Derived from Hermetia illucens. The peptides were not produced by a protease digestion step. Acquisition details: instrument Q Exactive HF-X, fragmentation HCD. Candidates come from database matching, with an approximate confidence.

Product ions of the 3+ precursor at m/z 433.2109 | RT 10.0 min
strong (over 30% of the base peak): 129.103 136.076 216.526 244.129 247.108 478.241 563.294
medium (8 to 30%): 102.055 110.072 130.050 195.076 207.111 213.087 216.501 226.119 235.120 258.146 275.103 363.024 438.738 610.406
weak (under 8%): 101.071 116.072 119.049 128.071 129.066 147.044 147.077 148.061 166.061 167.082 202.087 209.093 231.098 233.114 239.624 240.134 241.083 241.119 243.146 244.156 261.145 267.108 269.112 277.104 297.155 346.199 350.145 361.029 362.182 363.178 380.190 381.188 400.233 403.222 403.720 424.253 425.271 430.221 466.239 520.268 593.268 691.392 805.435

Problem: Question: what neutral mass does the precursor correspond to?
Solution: 1296.611 Da, calculated as (m/z − 1.00728) × 3.

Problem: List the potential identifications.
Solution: EEYANKPQRY
Confidence: 99%

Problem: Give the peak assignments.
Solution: 101.071 is immonium Q, 102.055 is a1, 136.076 is immonium Y, 231.098 is a2, 241.083 is b2-H2O, 346.199 is y5 2+, 403.222 is y6 2+, 430.221 is y7-NH3 2+, 438.738 is y7 2+, 466.239 is y3, 520.268 is y8 2+, 563.294 is y4, 691.392 is y5, 805.435 is y6

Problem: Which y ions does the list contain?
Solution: y3, y4, y5, y6, y7 and y8.

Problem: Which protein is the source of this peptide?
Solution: Pupal cuticle protein Edg-78E (HERILL_LOCUS13158, A0A7R8V0P3), residues 125 to 134; the same sequence is also encoded elsewhere (other genes: 1).

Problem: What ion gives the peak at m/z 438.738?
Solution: The peak at m/z 438.738 comes from y7 2+, that is, the last 7 residues (ANKPQRY), charge 2+.

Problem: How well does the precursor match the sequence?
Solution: Calculated m/z: 433.2106; error: +0.8 ppm.